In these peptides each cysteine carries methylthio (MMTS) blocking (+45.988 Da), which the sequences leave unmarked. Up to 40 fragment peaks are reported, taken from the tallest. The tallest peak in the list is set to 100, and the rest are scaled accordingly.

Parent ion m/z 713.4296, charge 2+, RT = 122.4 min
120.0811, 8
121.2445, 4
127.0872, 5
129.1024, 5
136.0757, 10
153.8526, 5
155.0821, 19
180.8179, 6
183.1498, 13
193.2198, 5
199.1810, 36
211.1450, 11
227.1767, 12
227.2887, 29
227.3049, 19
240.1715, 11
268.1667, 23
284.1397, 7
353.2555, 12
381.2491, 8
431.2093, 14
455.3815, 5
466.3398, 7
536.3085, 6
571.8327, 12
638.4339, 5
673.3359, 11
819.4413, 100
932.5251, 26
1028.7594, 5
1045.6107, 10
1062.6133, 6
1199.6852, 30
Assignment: ILGPIIPWFLEK
Posterior probability: 0.99
Molecular formula: C73H112N14O15; Calculated mass: 1424.8432 Da; Error: +1.0 ppm; Intensity explained: 76%; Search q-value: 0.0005; Measured neutral mass: 1424.845 Da; Order not fixed by the main ion series: P7-W8, F9-K12
Peak labels:
* 120.0811 = Imm-F
* 127.0872 = internal-GP-CO
* 129.1024 = y1-H2O
* 155.0821 = internal-GP
* 183.1498 = internal-PI-CO
* 199.1810 = a2
* 211.1450 = internal-PI
* 227.1767 = b2
* 268.1667 = internal-LGP
* 284.1397 = internal-PW
* 353.2555 = a4
* 381.2491 = b4
* 431.2093 = internal-PWF
* 536.3085 = y4
* 571.8327 = y9++
* 673.3359 = internal-PWFLE
* 819.4413 = y6
* 932.5251 = y7
* 1045.6107 = y8
* 1199.6852 = y10

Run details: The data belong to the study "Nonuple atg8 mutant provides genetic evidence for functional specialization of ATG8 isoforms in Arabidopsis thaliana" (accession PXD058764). Derived from Arabidopsis thaliana. Sample details: strain: Col-0; material: seedlings, 7-day-old; extract: streptavidin pull-down of biotinylated proteins, on-bead trypsin digest. Protein cleavage by trypsin. Acquisition: HCD on Orbitrap Exploris 480.